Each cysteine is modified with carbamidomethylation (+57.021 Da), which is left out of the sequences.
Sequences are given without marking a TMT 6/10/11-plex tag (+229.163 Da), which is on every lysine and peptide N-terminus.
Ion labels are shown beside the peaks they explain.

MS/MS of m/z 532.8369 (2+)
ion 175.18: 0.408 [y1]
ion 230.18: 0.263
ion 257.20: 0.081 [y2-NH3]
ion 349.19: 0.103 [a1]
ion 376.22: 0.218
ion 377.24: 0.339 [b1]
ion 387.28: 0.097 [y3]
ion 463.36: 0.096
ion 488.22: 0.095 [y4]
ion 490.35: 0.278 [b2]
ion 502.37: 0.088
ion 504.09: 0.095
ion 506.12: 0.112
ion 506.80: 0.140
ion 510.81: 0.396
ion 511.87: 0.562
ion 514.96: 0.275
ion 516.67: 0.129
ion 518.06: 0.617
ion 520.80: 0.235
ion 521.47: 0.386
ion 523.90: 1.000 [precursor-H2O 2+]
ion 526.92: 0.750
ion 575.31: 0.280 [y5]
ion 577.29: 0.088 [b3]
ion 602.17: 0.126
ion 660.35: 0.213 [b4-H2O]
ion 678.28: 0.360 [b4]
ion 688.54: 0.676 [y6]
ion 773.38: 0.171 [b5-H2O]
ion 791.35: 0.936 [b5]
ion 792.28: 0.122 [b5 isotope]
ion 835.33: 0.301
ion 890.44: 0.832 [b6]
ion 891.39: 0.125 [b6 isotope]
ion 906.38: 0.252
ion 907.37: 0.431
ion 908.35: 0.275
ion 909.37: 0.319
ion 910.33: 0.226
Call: FISTLVR - 0.99
Modifications: only the fixed ones
Molecular formula: C47[13C]4H86N11[15N]O12
Calculated monoisotopic mass: 1063.6593 Da
Mass error: -0.0 ppm
Backbone bonds with an ion: 6 of 6
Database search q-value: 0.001
From protein: C2 domain-containing protein 2 (C2cd2, E9Q3C1)
Neutral mass: 1063.659 Da
Residues whose order the peaks leave open: none

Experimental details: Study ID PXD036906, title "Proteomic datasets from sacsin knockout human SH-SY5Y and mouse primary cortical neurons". In terms of species, the sample is from Mus musculus. The digest was prepared with trypsin. Precursor fragmentation: CID. Fragment tolerance: 0.5 m/z.